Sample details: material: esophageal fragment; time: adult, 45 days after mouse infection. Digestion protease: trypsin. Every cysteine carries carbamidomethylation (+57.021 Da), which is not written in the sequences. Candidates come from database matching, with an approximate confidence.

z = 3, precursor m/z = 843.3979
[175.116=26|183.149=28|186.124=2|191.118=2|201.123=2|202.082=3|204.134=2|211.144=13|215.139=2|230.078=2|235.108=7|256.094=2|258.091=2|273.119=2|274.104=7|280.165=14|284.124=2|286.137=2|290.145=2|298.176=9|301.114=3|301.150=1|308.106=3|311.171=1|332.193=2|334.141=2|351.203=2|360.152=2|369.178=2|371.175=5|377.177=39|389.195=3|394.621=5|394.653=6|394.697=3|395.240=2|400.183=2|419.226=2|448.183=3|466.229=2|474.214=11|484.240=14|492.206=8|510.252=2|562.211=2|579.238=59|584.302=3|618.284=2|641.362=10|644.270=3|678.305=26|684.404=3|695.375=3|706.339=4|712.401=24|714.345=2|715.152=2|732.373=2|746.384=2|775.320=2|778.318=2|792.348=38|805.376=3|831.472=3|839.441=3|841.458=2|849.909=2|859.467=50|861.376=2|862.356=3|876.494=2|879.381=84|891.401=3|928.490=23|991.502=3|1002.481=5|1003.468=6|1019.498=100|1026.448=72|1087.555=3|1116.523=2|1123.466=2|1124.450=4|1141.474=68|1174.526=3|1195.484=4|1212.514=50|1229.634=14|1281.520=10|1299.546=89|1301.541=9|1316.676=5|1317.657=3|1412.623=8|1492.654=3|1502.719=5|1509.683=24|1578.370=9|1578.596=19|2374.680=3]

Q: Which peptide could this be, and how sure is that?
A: KLGINDAFCPLSADFSNVSDSDR (confidence 99%)

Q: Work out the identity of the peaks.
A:
* 1019.498 = b9
* 1299.546 = y12
* 879.381 = y8
* 1026.448 = y9
* 1141.474 = y10
* 579.238 = y5
* 859.467 = b8
* 1212.514 = y11
* 377.177 = y3
* 792.348 = y7
* 183.149 = internal-PL-CO
* 175.116 = y1
* 678.305 = y6
* 712.401 = b7
* 1509.683 = y14
* 484.240 = internal-PLSAD
* 280.165 = internal-PLS-H2O
* 1229.634 = b11
* 211.144 = internal-PL
* 641.362 = b6
* 298.176 = internal-PLS
* 492.206 = y4
* 1412.623 = y13
* 235.108 = internal-FS
* 274.104 = internal-SAD
* 1502.719 = b14
* 1316.676 = b12
* 371.175 = internal-CPL
* 1124.450 = y10-NH3
* 1195.484 = y11-NH3
* 448.183 = internal-NDAF
* 862.356 = y8-NH3
* 991.502 = a9
* 1492.654 = y14-NH3
* 831.472 = a8
* 301.114 = internal-NDA
* 308.106 = internal-FC
* 202.082 = internal-SN
* 695.375 = b7-NH3
* 684.404 = a7
* 230.078 = internal-ND
* 1123.466 = y10-H2O
* 201.123 = internal-LS
* 290.145 = y2
* 775.320 = y7-NH3
* 562.211 = y5-NH3
* 334.141 = internal-DAF
* 861.376 = y8-H2O
* 273.119 = y2-NH3
* 258.091 = internal-CP
* 360.152 = y3-NH3
* 841.458 = b8-H2O
* 400.183 = internal-GIND
* 256.094 = internal-SAD-H2O
* 510.252 = b9^2
* 301.150 = internal-SNV

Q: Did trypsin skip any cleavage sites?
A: 1 skipped, after K1.